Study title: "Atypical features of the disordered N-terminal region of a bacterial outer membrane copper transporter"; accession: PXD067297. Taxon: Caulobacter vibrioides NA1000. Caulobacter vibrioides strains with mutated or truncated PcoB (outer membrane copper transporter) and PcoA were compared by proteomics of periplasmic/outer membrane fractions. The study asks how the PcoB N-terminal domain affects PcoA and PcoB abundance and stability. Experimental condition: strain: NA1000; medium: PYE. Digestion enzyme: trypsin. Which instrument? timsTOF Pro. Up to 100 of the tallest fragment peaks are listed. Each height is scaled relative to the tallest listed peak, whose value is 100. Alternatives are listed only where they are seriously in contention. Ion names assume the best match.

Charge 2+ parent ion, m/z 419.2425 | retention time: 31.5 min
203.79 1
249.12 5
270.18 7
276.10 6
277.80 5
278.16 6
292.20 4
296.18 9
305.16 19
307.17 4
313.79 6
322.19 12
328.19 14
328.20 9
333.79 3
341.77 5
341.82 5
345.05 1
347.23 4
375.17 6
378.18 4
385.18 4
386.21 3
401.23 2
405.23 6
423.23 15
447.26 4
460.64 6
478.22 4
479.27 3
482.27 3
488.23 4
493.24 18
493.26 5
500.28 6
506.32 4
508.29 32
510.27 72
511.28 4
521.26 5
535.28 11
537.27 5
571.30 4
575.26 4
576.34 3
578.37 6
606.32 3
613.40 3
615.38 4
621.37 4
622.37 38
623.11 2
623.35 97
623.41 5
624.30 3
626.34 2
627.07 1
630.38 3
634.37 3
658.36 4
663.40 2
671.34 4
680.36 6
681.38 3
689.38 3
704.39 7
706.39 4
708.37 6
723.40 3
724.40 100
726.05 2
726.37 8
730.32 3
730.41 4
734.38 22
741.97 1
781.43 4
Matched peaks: 322.19 = y2 +FR, 423.23 = y3 +T, 510.27 = y4 +S, 623.35 = y5 +L, 724.40 = y6 +T, 305.16 = y2-NH3, 405.23 = y3-H2O, 493.24 = y4-NH3, 606.32 = y5-NH3, 706.39 = y6-H2O, 249.12 = internal TF
Likeliest peptide: LTLSTFR
How sure: near certain
Elemental formula: C38H64N10O11
Share of listed intensity explained: 49%
Protein's organism: Caulobacter vibrioides
Measured neutral mass: 836.470 Da
Order taken from the database: F6-R7